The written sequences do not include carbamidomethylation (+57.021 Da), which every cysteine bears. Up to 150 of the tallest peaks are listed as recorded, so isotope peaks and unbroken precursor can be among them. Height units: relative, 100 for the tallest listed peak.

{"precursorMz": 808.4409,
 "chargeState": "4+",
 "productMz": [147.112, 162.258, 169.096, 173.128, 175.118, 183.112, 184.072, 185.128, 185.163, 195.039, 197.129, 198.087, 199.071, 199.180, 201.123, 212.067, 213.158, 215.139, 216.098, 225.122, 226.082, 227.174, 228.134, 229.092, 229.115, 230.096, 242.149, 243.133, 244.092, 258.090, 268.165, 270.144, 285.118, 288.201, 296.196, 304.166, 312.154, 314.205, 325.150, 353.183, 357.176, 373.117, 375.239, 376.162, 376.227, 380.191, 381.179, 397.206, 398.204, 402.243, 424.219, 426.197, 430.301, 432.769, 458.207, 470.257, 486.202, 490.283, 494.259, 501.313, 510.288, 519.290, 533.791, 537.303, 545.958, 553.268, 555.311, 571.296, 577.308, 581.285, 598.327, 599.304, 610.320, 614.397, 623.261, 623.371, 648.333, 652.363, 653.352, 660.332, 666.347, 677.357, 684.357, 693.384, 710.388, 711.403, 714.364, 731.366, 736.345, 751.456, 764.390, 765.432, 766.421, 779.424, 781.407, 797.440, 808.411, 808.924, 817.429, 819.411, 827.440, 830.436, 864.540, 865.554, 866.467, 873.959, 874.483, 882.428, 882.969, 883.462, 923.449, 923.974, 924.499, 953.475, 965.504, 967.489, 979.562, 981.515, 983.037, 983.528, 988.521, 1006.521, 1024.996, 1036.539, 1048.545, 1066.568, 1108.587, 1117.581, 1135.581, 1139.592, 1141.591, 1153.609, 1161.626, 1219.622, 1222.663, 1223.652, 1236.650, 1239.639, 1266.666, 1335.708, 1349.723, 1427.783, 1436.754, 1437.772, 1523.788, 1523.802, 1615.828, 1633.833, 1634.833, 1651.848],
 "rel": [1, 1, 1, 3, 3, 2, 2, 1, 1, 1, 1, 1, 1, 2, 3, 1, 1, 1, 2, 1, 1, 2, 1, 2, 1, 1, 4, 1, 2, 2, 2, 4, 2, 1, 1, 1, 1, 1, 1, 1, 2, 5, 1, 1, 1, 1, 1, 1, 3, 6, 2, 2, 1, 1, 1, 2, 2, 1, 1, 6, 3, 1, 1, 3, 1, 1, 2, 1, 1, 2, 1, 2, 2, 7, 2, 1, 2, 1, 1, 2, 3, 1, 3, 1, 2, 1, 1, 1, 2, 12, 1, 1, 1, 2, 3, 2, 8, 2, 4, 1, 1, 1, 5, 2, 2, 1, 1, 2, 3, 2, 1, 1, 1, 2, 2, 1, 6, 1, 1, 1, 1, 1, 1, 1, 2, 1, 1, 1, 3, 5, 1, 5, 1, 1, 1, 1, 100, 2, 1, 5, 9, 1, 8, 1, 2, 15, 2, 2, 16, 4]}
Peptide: LSSPAVELLNELSLLQSSLPCDIHLVNLR [almost certain]
Mods: only the fixed ones | Formula: C142H240N38O45S | Theoretical neutral mass: 3229.7380 Da | Matched intensity: 74% | Precursor neutral mass: 3229.734 Da | Order taken from the database: L1-S2, S3-V6, L9-E11, S13-L14
Fragment annotation: internal-PA at 169.096 | a2 at 173.128 | y1 at 175.118 | b2-H2O at 183.112 | internal-LV-CO at 185.163 | internal-QS-H2O at 198.087 | internal-LL-CO at 199.180 | b2 at 201.123 | internal-LV at 213.158 | internal-EL-CO at 215.139 | internal-QS at 216.098 | internal-EL-H2O at 225.122 | internal-NE-H2O at 226.082 | internal-LL at 227.174 | internal-LN at 228.134 | internal-VE at 229.115 | internal-PC-CO at 230.096 | internal-LQ at 242.149 | internal-EL at 243.133 | internal-NE at 244.092 | internal-PC at 258.090 | internal-PAV at 268.165 | b3-H2O at 270.144 | y2 at 288.201 | internal-LSL-H2O at 296.196 | internal-LSL at 314.205 | internal-LNE at 357.176 | internal-PCD at 373.117 | y6^2+ at 376.227 | internal-PAVE at 397.206 | y3 at 402.243 | y7^2+ at 432.769 | internal-SLPC at 458.207 | internal-ELLN at 470.257 | internal-LPCD at 486.202 | y8^2+ at 490.283 | y4 at 501.313 | internal-PAVEL at 510.288 | b6-H2O at 537.303 | b6 at 555.311 | y10-NH3^2+ at 610.320 | y5 at 614.397 | internal-PCDIH at 623.261 | internal-PAVELL at 623.371 | b7-H2O at 666.347 | b7 at 684.357 | y18^3+ at 693.384 | internal-PCDIHL at 736.345 | y6 at 751.456 | b8-H2O at 779.424 | b8 at 797.440 | y14-H2O^2+ at 817.429 | y7 at 864.540 | y15-H2O^2+ at 873.959 | y15^2+ at 882.969 | y15^2+ isotope at 883.462 | y8 at 979.562 | y17^2+ at 983.037 | b11-H2O at 1135.581 | y9 at 1139.592 | b11 at 1153.609 | y10-NH3 at 1219.622 | y10 at 1236.650 | b13-H2O at 1335.708 | y11 at 1349.723 | y12 at 1436.754 | y13 at 1523.802 | y14-H2O at 1633.833 | y14-NH3 at 1634.833 | y14 at 1651.848

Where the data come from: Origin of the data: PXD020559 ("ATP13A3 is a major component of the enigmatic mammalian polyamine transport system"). Sample: Cricetulus griseus. Conditions of this sample: strain: CHO cells; material: cells; extract: membrane fraction. The digest was prepared with trypsin. Instrument of acquisition: Q Exactive HF. Fragments with a clear isotope pattern were recalculated as singly charged ions.